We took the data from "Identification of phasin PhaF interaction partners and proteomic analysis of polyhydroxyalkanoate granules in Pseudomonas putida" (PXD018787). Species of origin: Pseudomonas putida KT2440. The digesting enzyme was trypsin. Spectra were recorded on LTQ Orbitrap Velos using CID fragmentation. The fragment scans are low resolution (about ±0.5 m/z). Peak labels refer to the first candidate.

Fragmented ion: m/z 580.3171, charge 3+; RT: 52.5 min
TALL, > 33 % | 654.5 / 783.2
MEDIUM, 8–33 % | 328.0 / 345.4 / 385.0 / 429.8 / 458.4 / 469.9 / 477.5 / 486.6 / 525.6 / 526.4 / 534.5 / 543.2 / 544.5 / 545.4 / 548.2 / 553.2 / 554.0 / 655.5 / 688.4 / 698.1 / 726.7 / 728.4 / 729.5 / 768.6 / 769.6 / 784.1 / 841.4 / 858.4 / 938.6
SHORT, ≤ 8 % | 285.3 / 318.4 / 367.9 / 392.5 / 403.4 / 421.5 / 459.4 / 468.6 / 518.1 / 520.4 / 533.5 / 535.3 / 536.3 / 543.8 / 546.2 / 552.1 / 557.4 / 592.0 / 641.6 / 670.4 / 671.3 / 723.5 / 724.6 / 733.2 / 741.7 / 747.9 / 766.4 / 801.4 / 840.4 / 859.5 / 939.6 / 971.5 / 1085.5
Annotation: 328.0 = y6++; 345.4 = y3+; 385.0 = y7++; 429.8 = b8++; 458.4 = y4+; 459.4 = y4+ M+1; 469.9 = y9++; 477.5 = b9-H2O++; 486.6 = b9++; 526.4 = y10++; 534.5 = b10-H2O++; 557.4 = y5+; 592.0 = b11++; 641.6 = b12++; 654.5 = y6+; 655.5 = y6+ M+1; 670.4 = b6-H2O+; 671.3 = b6-NH3+; 688.4 = b6+; 698.1 = b13++; 726.7 = b14++; 768.6 = y7+; 769.6 = y7+ M+1; 783.2 = b15++; 801.4 = b7+; 840.4 = b8-H2O+; 858.4 = b8+; 859.5 = b8+ M+1; 938.6 = y9+; 939.6 = y9+ M+1; 971.5 = b9+; 1085.5 = b10+
Likeliest peptide: (+57.02)-QASENTLGLNPVIGIR, 45% or QASE(+57.02)NTLGLNPVIGIR, 20% or none of these, 35%
Localization is not certain.
Observed mass: 1737.929 Da